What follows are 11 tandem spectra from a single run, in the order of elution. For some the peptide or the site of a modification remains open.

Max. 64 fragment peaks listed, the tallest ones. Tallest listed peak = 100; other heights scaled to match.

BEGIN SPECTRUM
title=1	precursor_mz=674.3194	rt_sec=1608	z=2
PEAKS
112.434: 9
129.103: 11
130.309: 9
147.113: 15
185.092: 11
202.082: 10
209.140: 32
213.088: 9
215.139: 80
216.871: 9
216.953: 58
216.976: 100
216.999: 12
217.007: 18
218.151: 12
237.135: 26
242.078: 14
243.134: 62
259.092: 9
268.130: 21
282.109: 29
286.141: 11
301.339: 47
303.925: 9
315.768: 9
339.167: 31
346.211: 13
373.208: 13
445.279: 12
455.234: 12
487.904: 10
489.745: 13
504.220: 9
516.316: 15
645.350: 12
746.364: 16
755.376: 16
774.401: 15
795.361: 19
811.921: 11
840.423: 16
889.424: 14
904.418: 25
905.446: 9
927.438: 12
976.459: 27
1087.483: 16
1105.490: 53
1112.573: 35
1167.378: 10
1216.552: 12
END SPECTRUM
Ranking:
1. IEESDEEAVQAK: confident
Share of listed intensity explained: 34%; Backbone bonds with an ion: 10 of 11
Peak assignments: 129.10 is y1-H2O | 147.11 is y1 | 215.14 is a2 | 218.15 is y2 | 243.13 is b2 | 346.21 is y3 | 445.28 is y4 | 516.32 is y5 | 645.35 is y6 | 774.40 is y7 | 889.42 is y8 | 976.46 is y9 | 1087.48 is y10-H2O | 1105.49 is y10 | 1216.55 is y11-H2O

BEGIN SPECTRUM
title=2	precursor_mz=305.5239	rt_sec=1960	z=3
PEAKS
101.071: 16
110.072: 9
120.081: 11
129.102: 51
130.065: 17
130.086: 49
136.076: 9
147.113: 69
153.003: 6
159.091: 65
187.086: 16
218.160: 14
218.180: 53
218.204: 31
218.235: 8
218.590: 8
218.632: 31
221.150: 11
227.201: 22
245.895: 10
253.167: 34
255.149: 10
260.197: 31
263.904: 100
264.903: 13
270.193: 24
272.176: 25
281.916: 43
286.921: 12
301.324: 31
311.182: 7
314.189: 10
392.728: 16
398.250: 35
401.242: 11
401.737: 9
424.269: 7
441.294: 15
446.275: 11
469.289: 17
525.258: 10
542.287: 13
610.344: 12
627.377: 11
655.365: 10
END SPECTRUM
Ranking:
1. LRQAWIK: confident
Share of listed intensity explained: 47%; Backbone bonds with an ion: 6 of 6
Peak assignments: 101.07 is imm Q | 129.10 is y1-H2O | 130.09 is y1-NH3 | 147.11 is y1 | 159.09 is imm W | 253.17 is b2-NH3 | 260.20 is y2 | 270.19 is b2 | 392.73 is y6-NH3++ | 398.25 is b3 | 401.24 is y6++ | 441.29 is a4 | 446.28 is y3 | 469.29 is b4 | 542.29 is int RQAW | 627.38 is a5 | 655.37 is b5

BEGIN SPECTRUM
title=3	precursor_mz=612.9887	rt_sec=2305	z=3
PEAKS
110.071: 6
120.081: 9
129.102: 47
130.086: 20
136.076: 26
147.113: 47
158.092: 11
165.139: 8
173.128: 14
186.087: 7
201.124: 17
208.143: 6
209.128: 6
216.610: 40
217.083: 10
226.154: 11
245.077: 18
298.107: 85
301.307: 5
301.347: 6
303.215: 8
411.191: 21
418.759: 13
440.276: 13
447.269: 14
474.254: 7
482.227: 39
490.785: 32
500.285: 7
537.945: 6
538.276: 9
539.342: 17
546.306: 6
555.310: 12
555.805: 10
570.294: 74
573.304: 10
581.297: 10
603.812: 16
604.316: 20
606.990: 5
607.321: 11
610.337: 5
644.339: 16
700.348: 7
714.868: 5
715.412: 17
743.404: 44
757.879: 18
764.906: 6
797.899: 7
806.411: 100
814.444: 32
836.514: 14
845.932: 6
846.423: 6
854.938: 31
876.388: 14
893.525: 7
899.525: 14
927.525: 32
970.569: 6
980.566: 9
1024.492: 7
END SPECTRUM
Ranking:
1. KPPSGIARPSTSGSFGYK: possible
Peak assignments: 120.08 is imm F | 129.10 is y1-H2O | 130.09 is y1-NH3 | 136.08 is imm Y | 147.11 is y1 | 208.14 is b2-H2O | 209.13 is b2-NH3 | 226.15 is b2 | 537.95 is y16+++ | 538.28 is y16+++ 13C | 570.29 is y17+++ | 606.99 is prec-H2O+++ | 607.32 is prec-NH3+++ | 757.88 is y15++ | 797.90 is y16-NH3++ | 806.41 is y16++ | 845.93 is b17++ | 846.42 is y17-NH3++ | 854.94 is y17++

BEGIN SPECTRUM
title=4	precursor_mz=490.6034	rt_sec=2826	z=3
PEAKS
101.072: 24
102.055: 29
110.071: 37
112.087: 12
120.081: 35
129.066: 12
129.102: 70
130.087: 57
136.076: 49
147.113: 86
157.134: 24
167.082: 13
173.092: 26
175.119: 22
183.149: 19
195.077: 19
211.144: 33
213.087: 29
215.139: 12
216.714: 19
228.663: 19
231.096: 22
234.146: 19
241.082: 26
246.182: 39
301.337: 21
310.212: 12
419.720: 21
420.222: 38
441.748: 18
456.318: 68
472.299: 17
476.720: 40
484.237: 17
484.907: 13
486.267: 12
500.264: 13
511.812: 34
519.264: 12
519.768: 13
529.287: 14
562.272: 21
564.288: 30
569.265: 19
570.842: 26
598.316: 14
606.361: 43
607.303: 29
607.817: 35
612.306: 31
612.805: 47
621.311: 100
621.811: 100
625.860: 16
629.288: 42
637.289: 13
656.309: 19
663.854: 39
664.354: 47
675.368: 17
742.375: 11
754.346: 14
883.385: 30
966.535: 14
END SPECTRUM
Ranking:
1. EEATRQGELPLVK: probable
Share of listed intensity explained: 32%; Backbone bonds with an ion: 5 of 12
Peak assignments: 101.07 is imm Q | 102.06 is a1 | 112.09 is imm R-NH3 | 129.10 is y1-H2O | 130.09 is y1-NH3 | 147.11 is y1 | 228.66 is y4++ | 231.10 is a2 | 241.08 is b2-H2O | 246.18 is y2 | 310.21 is int PLV | 456.32 is y4 | 569.27 is b5-H2O | 570.84 is y10++ | 606.36 is y11++ | 754.35 is b7-H2O | 883.39 is b8-H2O

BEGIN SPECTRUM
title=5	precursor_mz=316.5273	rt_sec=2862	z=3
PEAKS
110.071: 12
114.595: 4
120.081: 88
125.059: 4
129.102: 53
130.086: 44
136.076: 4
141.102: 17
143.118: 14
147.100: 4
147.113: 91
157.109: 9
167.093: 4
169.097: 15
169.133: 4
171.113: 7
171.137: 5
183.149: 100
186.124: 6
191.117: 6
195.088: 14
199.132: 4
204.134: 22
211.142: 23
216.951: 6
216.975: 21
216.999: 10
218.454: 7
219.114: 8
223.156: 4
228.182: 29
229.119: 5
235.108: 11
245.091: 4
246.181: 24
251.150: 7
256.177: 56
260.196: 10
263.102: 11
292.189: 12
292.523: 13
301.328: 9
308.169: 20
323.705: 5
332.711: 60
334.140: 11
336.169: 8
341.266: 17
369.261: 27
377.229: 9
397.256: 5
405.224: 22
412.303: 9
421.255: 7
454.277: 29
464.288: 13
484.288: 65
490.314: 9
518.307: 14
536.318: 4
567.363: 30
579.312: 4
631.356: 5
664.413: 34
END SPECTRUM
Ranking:
1. RVIDFAVK: confident
Share of listed intensity explained: 44%; Backbone bonds with an ion: 6 of 7
Peak assignments: 120.08 is b2-NH3++ | 129.10 is y1-H2O | 130.09 is y1-NH3 | 147.11 is y1 | 228.18 is a2 | 246.18 is y2 | 256.18 is b2 | 334.14 is int DFA | 341.27 is a3 | 369.26 is b3 | 464.29 is y4 | 484.29 is b4 | 579.31 is y5 | 631.36 is b5
Probably co-isolated: APLPLGHIK/3 at m/z 315.87, with 169.10 is b2 | 260.20 is y2 | 397.26 is y3 | 454.28 is y4 | 567.36 is y5 | 664.41 is y6

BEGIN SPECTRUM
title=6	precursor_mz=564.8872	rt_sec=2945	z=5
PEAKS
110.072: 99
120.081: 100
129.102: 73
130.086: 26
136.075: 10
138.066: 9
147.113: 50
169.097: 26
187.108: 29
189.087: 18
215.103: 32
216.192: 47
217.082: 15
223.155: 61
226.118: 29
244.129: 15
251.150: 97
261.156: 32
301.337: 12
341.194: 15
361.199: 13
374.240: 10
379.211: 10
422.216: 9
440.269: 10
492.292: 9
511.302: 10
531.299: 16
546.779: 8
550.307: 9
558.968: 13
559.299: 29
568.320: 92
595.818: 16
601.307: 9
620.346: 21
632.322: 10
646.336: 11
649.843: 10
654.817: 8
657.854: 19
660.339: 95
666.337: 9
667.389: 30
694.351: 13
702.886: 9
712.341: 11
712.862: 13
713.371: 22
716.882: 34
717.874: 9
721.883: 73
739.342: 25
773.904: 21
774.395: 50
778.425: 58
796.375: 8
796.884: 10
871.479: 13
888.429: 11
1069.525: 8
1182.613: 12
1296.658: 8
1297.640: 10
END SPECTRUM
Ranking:
1. VDSEGISPNRTSHAAPAATSGFVGAVGHK: probable
Share of listed intensity explained: 37%; Backbone bonds with an ion: 8 of 28
Peak assignments: 110.07 is imm H | 120.08 is imm F | 129.10 is y1-H2O | 130.09 is y1-NH3 | 147.11 is y1 | 187.11 is a2 | 215.10 is b2 | 226.12 is int AAT-H2O | 244.13 is int AAT | 341.19 is y3 | 511.30 is y5 | 568.32 is y6 | 649.84 is y14++ | 667.39 is y7 | 871.48 is y9

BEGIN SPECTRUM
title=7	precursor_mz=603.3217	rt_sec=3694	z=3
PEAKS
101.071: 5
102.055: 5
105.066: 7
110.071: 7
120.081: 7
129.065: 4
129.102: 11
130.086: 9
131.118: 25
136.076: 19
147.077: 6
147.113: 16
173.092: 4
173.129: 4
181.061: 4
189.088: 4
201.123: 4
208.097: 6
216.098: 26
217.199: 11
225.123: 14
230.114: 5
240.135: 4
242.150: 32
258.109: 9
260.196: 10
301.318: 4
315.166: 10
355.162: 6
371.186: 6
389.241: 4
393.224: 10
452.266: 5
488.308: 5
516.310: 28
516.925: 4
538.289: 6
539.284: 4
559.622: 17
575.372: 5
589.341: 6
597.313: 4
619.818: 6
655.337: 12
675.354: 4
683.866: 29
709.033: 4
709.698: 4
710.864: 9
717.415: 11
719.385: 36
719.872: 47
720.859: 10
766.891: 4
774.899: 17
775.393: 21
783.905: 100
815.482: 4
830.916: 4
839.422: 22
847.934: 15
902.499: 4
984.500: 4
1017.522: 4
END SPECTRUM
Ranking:
1. IQEAYGDVSGLCRRLK: probable
Share of listed intensity explained: 56%; Backbone bonds with an ion: 7 of 15
Peak assignments: 101.07 is imm Q | 102.06 is imm E | 129.10 is y1-H2O | 130.09 is y1-NH3 | 136.08 is imm Y | 147.11 is y1 | 225.12 is b2-NH3 | 230.11 is int QE-CO | 242.15 is b2 | 258.11 is int QE | 260.20 is y2 | 516.31 is y9++ | 597.31 is prec-H2O+++ | 675.35 is y12-NH3++ | 683.87 is y12++ | 710.86 is y13-NH3++ | 719.39 is y13++ | 774.90 is y14-H2O++ | 775.39 is y14-NH3++ | 783.91 is y14++ | 839.42 is y15-NH3++ | 847.93 is y15++

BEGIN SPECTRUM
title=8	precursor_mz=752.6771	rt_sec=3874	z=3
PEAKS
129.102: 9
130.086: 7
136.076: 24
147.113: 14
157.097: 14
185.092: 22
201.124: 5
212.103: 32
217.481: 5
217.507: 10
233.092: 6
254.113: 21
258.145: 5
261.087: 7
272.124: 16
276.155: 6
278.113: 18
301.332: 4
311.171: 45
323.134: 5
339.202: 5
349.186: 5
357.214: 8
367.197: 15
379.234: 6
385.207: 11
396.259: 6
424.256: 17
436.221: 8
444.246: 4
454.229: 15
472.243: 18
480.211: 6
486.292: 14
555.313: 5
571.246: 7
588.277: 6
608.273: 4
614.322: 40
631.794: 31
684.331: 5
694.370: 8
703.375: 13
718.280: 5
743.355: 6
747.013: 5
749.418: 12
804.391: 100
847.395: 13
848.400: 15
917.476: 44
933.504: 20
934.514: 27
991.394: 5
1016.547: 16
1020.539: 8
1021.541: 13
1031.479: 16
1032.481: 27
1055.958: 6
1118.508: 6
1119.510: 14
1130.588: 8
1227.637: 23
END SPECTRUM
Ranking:
1. MREGDELCGQEEAFRTWAK: possible
Peak assignments: 129.10 is y1-H2O | 130.09 is y1-NH3 | 147.11 is y1 | 201.12 is y2-NH3 | 718.28 is b6 | 747.01 is prec-NH3+++ | 991.39 is b9

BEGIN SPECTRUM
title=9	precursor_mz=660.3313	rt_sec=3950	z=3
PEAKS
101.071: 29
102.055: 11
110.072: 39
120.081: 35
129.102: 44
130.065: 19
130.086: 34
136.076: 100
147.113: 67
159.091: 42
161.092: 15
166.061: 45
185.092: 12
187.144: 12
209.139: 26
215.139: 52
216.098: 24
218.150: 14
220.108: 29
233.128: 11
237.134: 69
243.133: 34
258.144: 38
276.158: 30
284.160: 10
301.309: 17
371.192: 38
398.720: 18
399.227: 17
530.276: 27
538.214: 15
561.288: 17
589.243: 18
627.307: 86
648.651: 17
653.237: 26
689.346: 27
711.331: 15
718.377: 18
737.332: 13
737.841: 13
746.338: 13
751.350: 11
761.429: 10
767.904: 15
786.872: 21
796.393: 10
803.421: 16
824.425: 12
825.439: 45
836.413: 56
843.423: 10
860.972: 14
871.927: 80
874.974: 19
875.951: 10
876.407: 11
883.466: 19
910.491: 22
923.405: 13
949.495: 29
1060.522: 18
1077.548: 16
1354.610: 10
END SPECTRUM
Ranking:
1. VHGNYGRVFSEWSAIEK: probable
Share of listed intensity explained: 46%; Backbone bonds with an ion: 6 of 16
Peak assignments: 102.06 is imm E | 110.07 is imm H | 120.08 is imm F | 129.10 is y1-H2O | 130.09 is y1-NH3 | 136.08 is imm Y | 147.11 is y1 | 159.09 is imm W | 209.14 is a2 | 237.13 is b2 | 258.14 is y2-H2O | 276.16 is y2 | 530.28 is y5-NH3 | 627.31 is y16+++ | 751.35 is b13-H2O++ | 786.87 is b14-H2O++ | 843.42 is y14++ | 871.93 is y15++ | 883.47 is b8
Probably co-isolated: LEQLFQDEVAK/2 at m/z 660.35, with 218.15 is y2 | 243.13 is b2 | 371.19 is b3 | 561.29 is y5 | 689.35 is y6 | 836.41 is y7 | 949.50 is y8

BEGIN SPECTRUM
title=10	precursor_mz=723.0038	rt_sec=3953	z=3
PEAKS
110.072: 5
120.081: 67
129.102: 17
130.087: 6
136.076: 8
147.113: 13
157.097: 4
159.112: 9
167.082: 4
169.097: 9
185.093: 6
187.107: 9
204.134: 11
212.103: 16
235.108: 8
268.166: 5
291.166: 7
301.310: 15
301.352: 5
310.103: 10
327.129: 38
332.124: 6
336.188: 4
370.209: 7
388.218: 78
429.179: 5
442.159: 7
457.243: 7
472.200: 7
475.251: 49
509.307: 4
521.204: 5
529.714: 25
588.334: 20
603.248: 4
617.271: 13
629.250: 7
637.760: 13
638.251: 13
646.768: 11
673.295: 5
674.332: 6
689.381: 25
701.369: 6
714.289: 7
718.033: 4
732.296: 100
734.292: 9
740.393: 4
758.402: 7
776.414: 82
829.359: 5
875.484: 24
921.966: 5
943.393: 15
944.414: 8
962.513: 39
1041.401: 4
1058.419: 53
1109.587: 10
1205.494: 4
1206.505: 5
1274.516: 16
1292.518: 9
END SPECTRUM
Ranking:
1. IRDCEDPNDFSVSTLSPSGK: confident
Share of listed intensity explained: 86%; Backbone bonds with an ion: 14 of 19
Peak assignments: 120.08 is imm F | 129.10 is y1-H2O | 130.09 is y1-NH3 | 147.11 is y1 | 157.10 is int SP-CO | 167.08 is int SP-H2O | 185.09 is int SP | 187.11 is y2-NH3 | 204.13 is y2 | 212.10 is int PN | 235.11 is int FS | 291.17 is y3 | 327.13 is int DPN | 336.19 is y7-H2O++ | 370.21 is y4-H2O | 388.22 is y4 | 442.16 is int DPND | 457.24 is y5-H2O | 472.20 is b8++ | 475.25 is y5 | 521.20 is b9-NH3++ | 529.71 is b9++ | 588.33 is y6 | 603.25 is b10++ | 617.27 is b5 | 637.76 is b11-H2O++ | 638.25 is b11-NH3++ | 646.77 is b11++ | 689.38 is y7 | 714.29 is b6-H2O | 732.30 is b6 | 758.40 is y8-H2O | 776.41 is y8 | 875.48 is y9 | 943.39 is b8 | 962.51 is y10 | 1041.40 is b9-NH3 | 1058.42 is b9 | 1109.59 is y11 | 1205.49 is b10 | 1206.51 is b10 13C | 1274.52 is b11-H2O | 1292.52 is b11

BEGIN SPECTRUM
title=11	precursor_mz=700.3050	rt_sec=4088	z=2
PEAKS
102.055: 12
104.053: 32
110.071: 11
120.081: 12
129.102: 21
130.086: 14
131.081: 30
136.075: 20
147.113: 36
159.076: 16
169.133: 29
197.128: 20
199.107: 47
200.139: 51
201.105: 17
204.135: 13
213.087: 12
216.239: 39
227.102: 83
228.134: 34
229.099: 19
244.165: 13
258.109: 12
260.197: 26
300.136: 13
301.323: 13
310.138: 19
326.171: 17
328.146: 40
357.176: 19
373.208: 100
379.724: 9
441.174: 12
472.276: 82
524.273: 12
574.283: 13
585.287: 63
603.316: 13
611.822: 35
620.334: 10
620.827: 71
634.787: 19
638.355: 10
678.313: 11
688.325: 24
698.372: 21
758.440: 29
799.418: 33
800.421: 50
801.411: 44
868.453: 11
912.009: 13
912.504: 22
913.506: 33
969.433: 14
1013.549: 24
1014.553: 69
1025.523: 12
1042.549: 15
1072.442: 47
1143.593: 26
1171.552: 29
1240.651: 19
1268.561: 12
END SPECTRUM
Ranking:
1. MPVCYQCLEEGK: probable
Share of listed intensity explained: 16%; Backbone bonds with an ion: 7 of 11
Peak assignments: 102.06 is imm E | 104.05 is imm M | 129.10 is y1-H2O | 130.09 is y1-NH3 | 136.08 is imm Y | 147.11 is y1 | 201.11 is a2 | 204.14 is y2 | 229.10 is b2 | 634.79 is y11++ | 678.31 is y6 | 969.43 is y8 | 1072.44 is y9 | 1268.56 is y11
Probably co-isolated: SAPETLTLPDPEK/2 at m/z 699.36, with 159.08 is b2 | 373.21 is y3 | 585.29 is y5 | 698.37 is y6 | 799.42 is y7 | 912.50 is y8 | 1013.55 is y9

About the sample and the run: The sample was obtained from Mus musculus. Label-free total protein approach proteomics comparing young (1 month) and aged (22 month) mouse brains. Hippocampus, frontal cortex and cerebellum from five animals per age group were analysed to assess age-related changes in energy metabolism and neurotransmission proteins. Experimental condition: strain: C57BL/10J; extract: SDS lysate, MED FASP LysC and trypsin digest. Protease for the digest: trypsin. Fragmentation was carried out by HCD, with Q Exactive HF as the instrument.